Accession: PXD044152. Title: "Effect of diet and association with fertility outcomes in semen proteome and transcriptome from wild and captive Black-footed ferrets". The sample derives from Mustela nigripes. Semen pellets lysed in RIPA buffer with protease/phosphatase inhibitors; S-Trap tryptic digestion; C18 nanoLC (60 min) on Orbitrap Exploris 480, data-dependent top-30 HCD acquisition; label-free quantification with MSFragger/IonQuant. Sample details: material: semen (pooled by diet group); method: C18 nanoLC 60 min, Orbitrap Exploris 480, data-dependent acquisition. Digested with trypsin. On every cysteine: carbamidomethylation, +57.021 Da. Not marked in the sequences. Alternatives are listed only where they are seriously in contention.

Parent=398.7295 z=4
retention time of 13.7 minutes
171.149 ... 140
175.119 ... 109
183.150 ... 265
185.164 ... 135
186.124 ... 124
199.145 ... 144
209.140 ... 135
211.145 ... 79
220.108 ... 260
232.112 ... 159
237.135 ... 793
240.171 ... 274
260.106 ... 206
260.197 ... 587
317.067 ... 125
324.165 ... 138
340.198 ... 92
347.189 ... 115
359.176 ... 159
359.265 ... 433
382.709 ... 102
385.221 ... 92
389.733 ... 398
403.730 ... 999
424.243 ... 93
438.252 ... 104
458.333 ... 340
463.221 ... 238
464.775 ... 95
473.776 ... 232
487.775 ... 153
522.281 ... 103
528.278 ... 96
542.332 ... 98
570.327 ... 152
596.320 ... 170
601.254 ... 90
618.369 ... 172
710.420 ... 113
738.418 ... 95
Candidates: {"VHSSGKPIPACVVLK": "99%"}
PTMs: only the fixed ones
Intensity explained: 64%
Bond coverage: 9 of 14
Source protein: A-kinase anchor protein 4 (AKAP4, A0A8U0MUB6)
Observed mass: 1590.889 Da
Residues the ladder does not order: V1-H2, S4-K6, P9-A10, L14-K15
What each peak is: 171.149 int(VV-CO) | 183.150 int(PI-CO) | 186.124 int(GK) | 199.145 int(VV) | 209.140 a2 | 211.145 int(PI) | 232.112 int(CV-CO) | 237.135 b2 | 260.106 int(CV) | 260.197 y2 | 324.165 b3 | 347.189 b7²⁺ | 359.176 int(CVV) | 359.265 y3 | 385.221 y7-NH3²⁺ | 403.730 b8²⁺ | 458.333 y4 | 487.775 b10²⁺ | 596.320 b6 | 618.369 y5